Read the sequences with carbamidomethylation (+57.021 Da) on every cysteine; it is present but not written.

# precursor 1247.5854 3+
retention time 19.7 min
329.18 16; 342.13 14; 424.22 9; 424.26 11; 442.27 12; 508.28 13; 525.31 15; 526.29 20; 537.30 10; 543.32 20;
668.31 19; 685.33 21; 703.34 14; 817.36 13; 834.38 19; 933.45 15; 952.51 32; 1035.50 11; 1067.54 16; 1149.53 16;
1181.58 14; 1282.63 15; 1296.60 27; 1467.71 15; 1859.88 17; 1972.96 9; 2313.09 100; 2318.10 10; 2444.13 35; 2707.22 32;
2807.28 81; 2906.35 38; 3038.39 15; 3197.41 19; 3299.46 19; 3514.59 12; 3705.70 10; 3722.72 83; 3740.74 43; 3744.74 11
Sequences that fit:
- QVTLTCMVTDFMPEDIYVEWTNN(deam)GKTELNYK [firm, 98%]
Theoretical neutral mass: 3739.7096 Da | Precursor error: +6.6 ppm | Cleavages seen: 17 of 30 | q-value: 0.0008 | Order taken from the database: Q1-T3, M12-D15, Y17-W20, G24-E27, N29-K31
Fragment ions: b3 (329.18), internal-PED (342.13), y3 (424.22), b4-H2O (424.26), b4 (442.27), b5-H2O (525.31), b5-NH3 (526.29), y4 (537.30), b5 (543.32), b6-H2O (685.33), b6 (703.34), b7-NH3 (817.36), b7 (834.38), b8 (933.45), y8 (952.51), y17-H2O(2+) (1035.50), y9 (1067.54), b10 (1149.53), y10 (1181.58), y11 (1282.63), b11 (1296.60), y15 (1859.88), y16 (1972.96), y22 (2707.22), y25 (3038.39), y27 (3299.46), prec (3740.74)

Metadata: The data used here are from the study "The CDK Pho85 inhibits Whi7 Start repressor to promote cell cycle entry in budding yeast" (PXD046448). Material from Saccharomyces cerevisiae was analysed. The peptides result from digestion with trypsin.